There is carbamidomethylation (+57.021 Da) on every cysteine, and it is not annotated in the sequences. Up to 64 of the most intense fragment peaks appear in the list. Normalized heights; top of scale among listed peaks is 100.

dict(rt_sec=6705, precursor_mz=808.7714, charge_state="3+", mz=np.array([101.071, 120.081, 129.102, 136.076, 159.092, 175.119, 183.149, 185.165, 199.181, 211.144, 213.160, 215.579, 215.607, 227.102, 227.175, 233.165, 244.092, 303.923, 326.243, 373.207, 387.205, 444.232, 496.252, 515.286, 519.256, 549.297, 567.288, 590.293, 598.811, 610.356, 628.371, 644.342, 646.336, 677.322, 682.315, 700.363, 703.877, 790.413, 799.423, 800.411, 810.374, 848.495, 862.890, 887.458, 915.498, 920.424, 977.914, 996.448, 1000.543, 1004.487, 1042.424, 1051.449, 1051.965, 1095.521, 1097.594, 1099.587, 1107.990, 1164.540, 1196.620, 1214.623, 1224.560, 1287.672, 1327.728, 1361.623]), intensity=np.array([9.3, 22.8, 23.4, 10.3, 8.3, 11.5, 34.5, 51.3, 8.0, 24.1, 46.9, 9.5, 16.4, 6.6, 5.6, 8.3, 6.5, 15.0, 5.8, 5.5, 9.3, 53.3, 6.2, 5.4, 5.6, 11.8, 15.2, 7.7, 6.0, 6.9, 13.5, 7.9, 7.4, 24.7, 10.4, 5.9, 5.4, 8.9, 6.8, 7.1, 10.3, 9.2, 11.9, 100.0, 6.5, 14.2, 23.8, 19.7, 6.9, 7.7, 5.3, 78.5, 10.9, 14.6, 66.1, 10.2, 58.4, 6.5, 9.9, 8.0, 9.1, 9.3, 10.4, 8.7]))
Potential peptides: {"ETNELLKELGSLPLPLSASEQR": "probable"}
Modifications: none
Formula: C105H178N28O37
Monoisotopic mass: 2423.2908 Da
Precursor error: +0.7 ppm
Share of listed intensity explained: 33%
Backbone bonds with an ion: 10 of 21
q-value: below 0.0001
Source protein: Syntaxin-12 (Stx12, Q9ER00)
Location: 76-97
Measured neutral mass: 2423.292 Da
Residues whose order the peaks leave open: E1-L6, K7-S11, S19-Q21
Interpreted peaks:
  101.071 imm Q
  175.119 y1+
  444.232 y8++
  519.256 y4+
  549.297 y10++
  590.293 y5+
  598.811 b11-H2O++
  677.322 y6+
  700.363 b6+
  703.877 b13-H2O++
  790.413 y7+
  887.458 y8+
  1000.543 y9+
  1097.594 y10+
  1196.620 b11-H2O+
  1214.623 b11+
  1327.728 b12+

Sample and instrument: The sample was prepared from Mus musculus. Sample conditions: genotype: wild type; health: healthy. Digested with trypsin. Spectra were recorded on Q Exactive HF-X using HCD fragmentation.